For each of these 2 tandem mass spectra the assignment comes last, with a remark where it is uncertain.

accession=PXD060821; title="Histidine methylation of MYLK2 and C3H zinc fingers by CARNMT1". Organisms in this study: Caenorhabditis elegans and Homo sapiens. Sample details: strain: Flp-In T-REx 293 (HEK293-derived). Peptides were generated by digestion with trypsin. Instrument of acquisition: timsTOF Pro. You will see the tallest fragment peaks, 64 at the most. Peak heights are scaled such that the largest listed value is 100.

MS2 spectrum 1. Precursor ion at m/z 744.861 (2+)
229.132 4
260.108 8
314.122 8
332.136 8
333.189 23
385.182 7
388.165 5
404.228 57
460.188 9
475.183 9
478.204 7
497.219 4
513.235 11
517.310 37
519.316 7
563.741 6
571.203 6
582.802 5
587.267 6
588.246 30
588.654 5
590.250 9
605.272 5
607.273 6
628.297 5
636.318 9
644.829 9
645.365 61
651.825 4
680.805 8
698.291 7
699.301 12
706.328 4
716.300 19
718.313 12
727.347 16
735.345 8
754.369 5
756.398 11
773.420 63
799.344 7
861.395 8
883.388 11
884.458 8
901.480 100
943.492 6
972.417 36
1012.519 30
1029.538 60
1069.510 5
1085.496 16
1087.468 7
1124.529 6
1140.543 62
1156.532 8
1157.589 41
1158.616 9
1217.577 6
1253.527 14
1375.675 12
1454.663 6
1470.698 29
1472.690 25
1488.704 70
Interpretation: [Acetyl]-ASMQQQQQLASAR
Confidence: likely
Peaks accounted for: 229.132 (y2-NH3); 314.122 (b3-H2O); 333.189 (y3); 385.182 (QQQ internal); 388.165 (MQQ internal); 404.228 (y4); 460.188 (b4); 517.310 (y5); 588.246 (b5); 636.318 (y11-NH3²⁺); 644.829 (y11²⁺); 645.365 (y6); 698.291 (b6-H2O); 716.300 (b6); 756.398 (y7-NH3); 773.420 (y7); 884.458 (y8-NH3); 901.480 (y8); 972.417 (b8); 1012.519 (y9-NH3); 1029.538 (y9); 1085.496 (b9); 1156.532 (b10); 1157.589 (y10); 1375.675 (y12)

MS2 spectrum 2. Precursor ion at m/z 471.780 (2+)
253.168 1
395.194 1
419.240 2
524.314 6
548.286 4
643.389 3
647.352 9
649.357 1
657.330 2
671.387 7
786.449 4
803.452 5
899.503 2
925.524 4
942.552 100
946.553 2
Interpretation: [Delta:H(2)C(2)]-LRVEFPR
Confidence: likely
Peaks accounted for: 419.240 (y3); 524.314 (b4); 548.286 (y4); 643.389 (a5); 647.352 (y5); 671.387 (b5); 803.452 (y6); 942.552 (prec)